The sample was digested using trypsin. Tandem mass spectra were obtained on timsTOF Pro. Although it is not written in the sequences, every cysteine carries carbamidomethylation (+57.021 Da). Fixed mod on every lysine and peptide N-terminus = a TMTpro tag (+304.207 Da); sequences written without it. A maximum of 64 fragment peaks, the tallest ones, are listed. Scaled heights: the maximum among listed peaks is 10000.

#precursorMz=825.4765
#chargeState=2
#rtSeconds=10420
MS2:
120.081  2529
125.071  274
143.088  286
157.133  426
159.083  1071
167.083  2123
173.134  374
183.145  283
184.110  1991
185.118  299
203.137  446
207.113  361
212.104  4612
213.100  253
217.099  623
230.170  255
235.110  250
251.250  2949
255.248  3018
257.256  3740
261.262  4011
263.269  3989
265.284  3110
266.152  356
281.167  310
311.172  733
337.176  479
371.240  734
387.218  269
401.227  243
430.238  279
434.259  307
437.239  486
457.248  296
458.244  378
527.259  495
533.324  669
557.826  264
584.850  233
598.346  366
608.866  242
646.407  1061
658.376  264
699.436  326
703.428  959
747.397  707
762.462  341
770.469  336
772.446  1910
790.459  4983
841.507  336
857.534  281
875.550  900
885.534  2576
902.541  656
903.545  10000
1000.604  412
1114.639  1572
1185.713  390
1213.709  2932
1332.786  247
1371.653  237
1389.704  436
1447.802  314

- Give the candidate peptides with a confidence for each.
  EVLGSLPNVFSAL
Certainty: 99%
Also possible: nothing close

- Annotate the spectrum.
  120.081 is immonium F, 203.137 is y2, 212.104 is PN internal, 311.172 is PNV internal, 434.259 is b1, 437.239 is y4, 533.324 is b2, 646.407 is b3, 703.428 is b4, 747.397 is y7, 762.462 is a5, 772.446 is b5-H2O, 790.459 is b5, 875.550 is a6, 885.534 is b6-H2O, 903.545 is b6, 1000.604 is b7, 1114.639 is b8, 1185.713 is a9, 1213.709 is b9, 1447.802 is b11

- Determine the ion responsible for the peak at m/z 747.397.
  m/z 747.397 is y7: the last 7 residues (PNVFSAL), charge 1+.

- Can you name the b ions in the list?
  b1, b2, b3, b4, b5, b6, b7, b8, b9 and b11.

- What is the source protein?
  E3 ubiquitin-protein ligase HUWE1 (Huwe1, A0A9J7GK51), residues 669 to 681 (not unique: other genes encoding it, 2).

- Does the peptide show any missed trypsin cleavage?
  No missed sites.